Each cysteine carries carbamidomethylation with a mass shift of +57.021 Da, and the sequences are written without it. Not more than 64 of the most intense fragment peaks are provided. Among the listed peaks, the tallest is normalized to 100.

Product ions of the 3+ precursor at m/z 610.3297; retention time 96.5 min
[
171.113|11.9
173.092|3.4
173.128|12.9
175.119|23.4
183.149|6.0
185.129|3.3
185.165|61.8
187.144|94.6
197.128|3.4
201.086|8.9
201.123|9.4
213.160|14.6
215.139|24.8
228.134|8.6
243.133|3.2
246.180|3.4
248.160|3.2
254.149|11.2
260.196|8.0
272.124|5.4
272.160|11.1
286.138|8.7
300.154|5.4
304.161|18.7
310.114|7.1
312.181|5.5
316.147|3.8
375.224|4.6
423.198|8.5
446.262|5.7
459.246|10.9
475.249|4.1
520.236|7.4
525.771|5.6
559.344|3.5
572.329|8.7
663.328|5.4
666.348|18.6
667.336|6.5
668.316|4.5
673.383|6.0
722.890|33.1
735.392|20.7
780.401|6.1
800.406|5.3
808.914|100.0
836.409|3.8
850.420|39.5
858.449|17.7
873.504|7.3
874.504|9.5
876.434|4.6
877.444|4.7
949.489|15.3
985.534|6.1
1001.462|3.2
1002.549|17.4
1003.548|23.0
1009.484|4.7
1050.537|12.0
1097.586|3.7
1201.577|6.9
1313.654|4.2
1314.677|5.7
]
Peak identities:
y1 +R: 175.119
y2 +E: 304.161
y4 +SE: 520.236
y11++: 666.348
y12++ +L: 722.890
y13++ +D: 780.401
y14++ +G: 808.914
y15++ +V: 858.449
b2 +LV: 213.160
y8-NH3: 1001.462
y10-NH3: 1201.577
y14-NH3++: 800.406
a2: 185.165
VGD internal: 272.124
GDL internal: 286.138
Proposed peptides:
1) LVGDLLSLNRVESEER	99%
Elemental formula: C77H133N23O28; Calculated monoisotopic mass: 1827.9690 Da; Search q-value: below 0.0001; Source protein: histidine kinase (SPO1947, Q5LS23); Measured neutral mass: 1827.967 Da
Probably mixed in: TIESLNLADLK, charge 2, m/z 608.84; its peaks: b2 215.139, y2 260.196, y3 375.224, y4 446.262, y5 559.344, y6 673.383, y8 873.504, y9 1002.549

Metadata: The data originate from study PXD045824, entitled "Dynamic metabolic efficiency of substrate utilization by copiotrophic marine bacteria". Organisms in this study: Alteromonas macleodii and Ruegeria pomeroyi DSS-3. Recorded for this sample: strain: DSS-3; material: cells; medium: acetate. Peptides were produced with trypsin as the protease. Spectra were acquired on Orbitrap Fusion.